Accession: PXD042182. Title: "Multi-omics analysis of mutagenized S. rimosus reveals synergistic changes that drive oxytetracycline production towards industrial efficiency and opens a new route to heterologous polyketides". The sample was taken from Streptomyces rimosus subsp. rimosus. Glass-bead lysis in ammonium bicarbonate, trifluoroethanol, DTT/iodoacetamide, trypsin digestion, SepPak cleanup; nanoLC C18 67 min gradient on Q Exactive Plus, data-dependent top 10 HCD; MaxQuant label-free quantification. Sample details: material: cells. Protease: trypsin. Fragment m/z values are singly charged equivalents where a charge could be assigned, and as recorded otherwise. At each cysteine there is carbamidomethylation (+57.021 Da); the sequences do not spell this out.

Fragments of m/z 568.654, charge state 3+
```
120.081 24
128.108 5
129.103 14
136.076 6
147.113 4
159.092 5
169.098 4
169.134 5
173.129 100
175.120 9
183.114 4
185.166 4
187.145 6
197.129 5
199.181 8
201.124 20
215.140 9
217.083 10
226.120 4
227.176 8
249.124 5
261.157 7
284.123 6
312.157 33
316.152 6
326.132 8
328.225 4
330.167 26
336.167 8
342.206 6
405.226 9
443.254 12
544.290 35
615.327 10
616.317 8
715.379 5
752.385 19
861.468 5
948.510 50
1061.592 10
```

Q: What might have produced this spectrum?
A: TVDTLLLPVHAPWNK
How sure: confident, 99%

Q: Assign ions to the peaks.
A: 173.13 (a2) | 948.51 (y8) | 544.29 (y4) | 312.16 (int DTL-H2O) | 330.17 (int DTL) | 201.12 (b2) | 752.39 (y6) | 129.10 (y1-H2O) | 443.25 (int DTLL) | 1061.59 (y9) | 615.33 (y5) | 217.08 (int DT) | 215.14 (int TL) | 405.23 (int PVHA) | 227.18 (int LL) | 199.18 (int LL-CO) | 261.16 (y2) | 187.15 (int TL-CO) | 316.15 (b3) | 169.13 (int PV-CO) | 159.09 (imm(W)) | 197.13 (int PV) | 147.11 (y1) | 328.23 (int TLL) | 169.10 (int AP) | 183.11 (b2-H2O)